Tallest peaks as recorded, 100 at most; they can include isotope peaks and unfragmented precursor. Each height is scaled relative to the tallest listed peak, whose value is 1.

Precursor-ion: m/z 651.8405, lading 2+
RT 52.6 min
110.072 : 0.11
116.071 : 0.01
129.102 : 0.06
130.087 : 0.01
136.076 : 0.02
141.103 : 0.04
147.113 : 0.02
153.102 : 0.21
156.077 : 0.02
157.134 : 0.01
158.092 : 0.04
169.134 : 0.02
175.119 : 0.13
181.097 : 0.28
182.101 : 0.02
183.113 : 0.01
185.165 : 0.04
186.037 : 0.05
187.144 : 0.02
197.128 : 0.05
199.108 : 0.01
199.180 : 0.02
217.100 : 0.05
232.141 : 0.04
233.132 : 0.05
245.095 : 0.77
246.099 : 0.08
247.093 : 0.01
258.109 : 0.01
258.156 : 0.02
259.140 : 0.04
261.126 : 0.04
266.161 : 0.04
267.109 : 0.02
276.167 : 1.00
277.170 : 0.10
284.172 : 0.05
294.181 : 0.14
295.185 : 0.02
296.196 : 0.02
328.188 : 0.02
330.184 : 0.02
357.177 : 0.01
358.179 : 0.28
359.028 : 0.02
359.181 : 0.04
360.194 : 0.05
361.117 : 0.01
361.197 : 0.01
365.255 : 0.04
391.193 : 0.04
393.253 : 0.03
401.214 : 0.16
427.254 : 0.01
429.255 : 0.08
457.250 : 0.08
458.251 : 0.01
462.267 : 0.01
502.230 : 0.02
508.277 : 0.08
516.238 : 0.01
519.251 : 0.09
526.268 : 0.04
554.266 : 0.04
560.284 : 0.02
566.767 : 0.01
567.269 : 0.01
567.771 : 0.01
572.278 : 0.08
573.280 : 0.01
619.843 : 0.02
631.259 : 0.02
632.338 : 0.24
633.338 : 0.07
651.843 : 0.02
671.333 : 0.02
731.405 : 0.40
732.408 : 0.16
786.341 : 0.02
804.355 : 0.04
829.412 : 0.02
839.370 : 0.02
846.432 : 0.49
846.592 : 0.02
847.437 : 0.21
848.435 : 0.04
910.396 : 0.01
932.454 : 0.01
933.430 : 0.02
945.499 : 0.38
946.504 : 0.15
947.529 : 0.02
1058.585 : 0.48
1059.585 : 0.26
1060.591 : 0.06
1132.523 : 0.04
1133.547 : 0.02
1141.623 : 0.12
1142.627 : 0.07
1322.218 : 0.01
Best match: PM(ox)LVDVLQDTR
Confidence: 0.99
Runners-up: -
Mods: oxidation on M2 | Elemental formula: C55H95N15O19S | Calculated mass: 1301.6649 Da | Error: +1.2 ppm | Matched intensity: 82% | Protein: Deoxyhypusine hydroxylase (DOHH, Q9BU89) | Position in protein: 72-82
Assigned peaks:
mz,ion
158.092,y1-NH3
175.119,y1
181.097,b2-CH4SO
182.101,b2-CH4SO isotope
217.100,a2
233.132,internal M(ox)L-CO
245.095,b2
246.099,b2 isotope
258.156,y2-H2O
259.140,y2-NH3
261.126,internal M(ox)L
276.167,y2
277.170,y2 isotope
294.181,b3-CH4SO
295.185,b3-CH4SO isotope
328.188,internal LVD
330.184,a3
357.177,internal LQD
358.179,b3
359.181,b3 isotope
360.194,internal M(ox)LV
361.197,internal M(ox)LV isotope
391.193,y3
393.253,b4-CH4SO
427.254,internal LVDV
429.255,a4
457.250,b4
458.251,b4 isotope
502.230,y4-NH3
508.277,b5-CH4SO
519.251,y4
554.266,b5-H2O
572.278,b5
573.280,b5 isotope
619.843,precursor-CH4SO 2+
632.338,y5
633.338,y5 isotope
651.843,precursor 2+
731.405,y6
732.408,y6 isotope
829.412,y7-NH3
846.432,y7
847.437,y7 isotope
848.435,y7 2nd isotope
945.499,y8
946.504,y8 isotope
1058.585,y9
1059.585,y9 isotope
1060.591,y9 2nd isotope
1141.623,y10-CH4SO
1142.627,y10-CH4SO isotope

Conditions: The analysed material came from Homo sapiens. Tandem mass spectra were obtained by HCD.